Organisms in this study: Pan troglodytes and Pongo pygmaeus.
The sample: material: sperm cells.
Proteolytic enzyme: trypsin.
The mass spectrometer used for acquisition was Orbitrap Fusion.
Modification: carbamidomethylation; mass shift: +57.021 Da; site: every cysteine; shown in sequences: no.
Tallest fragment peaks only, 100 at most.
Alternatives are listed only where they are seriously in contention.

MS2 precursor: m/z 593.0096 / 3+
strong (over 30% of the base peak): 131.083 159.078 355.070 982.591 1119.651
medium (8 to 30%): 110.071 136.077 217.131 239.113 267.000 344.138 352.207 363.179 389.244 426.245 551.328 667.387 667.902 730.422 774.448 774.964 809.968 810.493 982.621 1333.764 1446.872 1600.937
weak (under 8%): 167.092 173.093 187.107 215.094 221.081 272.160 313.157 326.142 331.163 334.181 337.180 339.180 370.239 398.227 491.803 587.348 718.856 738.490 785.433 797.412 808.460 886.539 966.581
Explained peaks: y3 +TLR (389.244), y8 (982.591), y8 2+ (491.803), y9 +H (1119.651), y11 +IT (1333.764), y11 2+ (667.387), y12 +L (1446.872), y13 2+ +T (774.448), y14 2+ +A (809.968), b2 +SA (159.078), b4 +AT (331.163), b8 2+ (398.227), y9-H2O 2+ (551.328), y14-H2O (1600.937), b4-H2O (313.157), b5-H2O (426.245), a2 (131.083), precursor-NH3 3+ (587.348), internal-AT (173.093), internal-TH (239.113), imm H (110.071)
Best candidate: SAATLITHPFHVITLR 90%
Mods: none
Precursor error: +1.3 ppm
Matched intensity: 56%
Precursor neutral mass: 1776.007 Da